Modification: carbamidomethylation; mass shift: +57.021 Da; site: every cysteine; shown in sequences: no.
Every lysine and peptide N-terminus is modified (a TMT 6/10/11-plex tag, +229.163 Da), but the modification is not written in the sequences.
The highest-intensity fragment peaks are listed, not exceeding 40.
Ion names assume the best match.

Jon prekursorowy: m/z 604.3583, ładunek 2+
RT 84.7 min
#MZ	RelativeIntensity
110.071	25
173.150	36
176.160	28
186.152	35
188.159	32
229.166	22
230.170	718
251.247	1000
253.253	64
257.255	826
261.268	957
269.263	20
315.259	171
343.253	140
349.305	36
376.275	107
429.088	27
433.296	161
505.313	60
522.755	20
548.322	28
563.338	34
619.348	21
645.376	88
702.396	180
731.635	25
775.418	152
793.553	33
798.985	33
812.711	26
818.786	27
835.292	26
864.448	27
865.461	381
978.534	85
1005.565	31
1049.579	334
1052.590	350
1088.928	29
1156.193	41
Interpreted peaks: 230.170 is intact tag, 315.259 is a1+, 343.253 is b1+, 376.275 is y1+, 433.296 is y2+, 548.322 is y3+, 563.338 is b3+, 645.376 is y4+, 702.396 is y5+, 775.418 is b5+, 865.461 is y6+
Peptide call: IYGPDGK (confidence 99%)
Chemical formula: C50[13C]8H92N10[15N]2O15
Calculated mass: 1206.7014 Da
Error: +0.5 ppm
Share of listed intensity explained: 34%
Bonds covered: 6 of 6
Precursor neutral mass: 1206.702 Da
Residues the ladder does not order: none

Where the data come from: Species sampled: Mytilus galloprovincialis. Recorded for this sample: run type: fraction series; material: gills; mixed conditions: control, solvent control (acetone) and TDCPP 10 µg/L at 7 and 28 days; extract: high pH reversed-phase peptide fraction; fraction: fraction 5. Protein cleavage by trypsin. Source instrument: LTQ Orbitrap Elite.